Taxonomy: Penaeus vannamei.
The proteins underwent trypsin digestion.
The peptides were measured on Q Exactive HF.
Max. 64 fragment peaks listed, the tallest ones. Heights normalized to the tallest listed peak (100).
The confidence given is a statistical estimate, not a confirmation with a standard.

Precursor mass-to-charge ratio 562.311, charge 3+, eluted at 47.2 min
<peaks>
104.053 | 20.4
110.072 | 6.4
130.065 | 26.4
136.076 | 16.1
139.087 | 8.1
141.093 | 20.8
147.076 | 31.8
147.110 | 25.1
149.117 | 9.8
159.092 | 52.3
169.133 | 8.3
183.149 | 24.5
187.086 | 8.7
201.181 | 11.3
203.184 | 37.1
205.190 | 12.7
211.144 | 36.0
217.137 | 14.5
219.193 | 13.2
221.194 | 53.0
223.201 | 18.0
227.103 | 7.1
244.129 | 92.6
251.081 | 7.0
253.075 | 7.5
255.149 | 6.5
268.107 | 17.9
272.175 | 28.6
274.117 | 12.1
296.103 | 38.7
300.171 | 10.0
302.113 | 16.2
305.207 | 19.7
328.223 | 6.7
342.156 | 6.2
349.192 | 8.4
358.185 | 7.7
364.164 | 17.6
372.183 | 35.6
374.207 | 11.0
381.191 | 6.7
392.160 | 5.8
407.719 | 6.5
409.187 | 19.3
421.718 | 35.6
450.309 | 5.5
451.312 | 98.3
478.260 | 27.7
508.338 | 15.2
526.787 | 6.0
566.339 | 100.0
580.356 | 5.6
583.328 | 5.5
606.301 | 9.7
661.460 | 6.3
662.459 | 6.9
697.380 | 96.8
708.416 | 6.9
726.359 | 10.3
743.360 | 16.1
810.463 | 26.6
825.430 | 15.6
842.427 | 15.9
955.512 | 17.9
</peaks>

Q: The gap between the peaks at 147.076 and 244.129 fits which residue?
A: The peaks are 97.053 apart, matching proline (P) with residue mass 97.053.

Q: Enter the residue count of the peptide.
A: Peptide length = 12 residues.

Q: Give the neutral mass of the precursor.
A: 1683.911 Da, from (m/z − 1.00728) × 3.

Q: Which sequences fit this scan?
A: [iTRAQ8plex]-EGDHVIPLYIPQ - 99%

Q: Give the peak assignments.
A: 147.08 -> y1, 244.13 -> y2, 606.30 -> b3, 743.36 -> b4, 372.18 -> b4^2+, 842.43 -> b5, 421.72 -> b5^2+, 955.51 -> b6, 478.26 -> b6^2+, 526.79 -> b7^2+, 583.33 -> b8^2+, 227.10 -> y2-NH3, 374.21 -> internal PLY, 110.07 -> imm(H), 136.08 -> imm(Y)

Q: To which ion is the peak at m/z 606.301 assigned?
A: The signal at m/z 606.301 is annotated b3: the first 3 residues (EGD), charge 1+.

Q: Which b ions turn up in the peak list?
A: b3, b4, b5, b6, b7 and b8.

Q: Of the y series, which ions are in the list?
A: y1 and y2.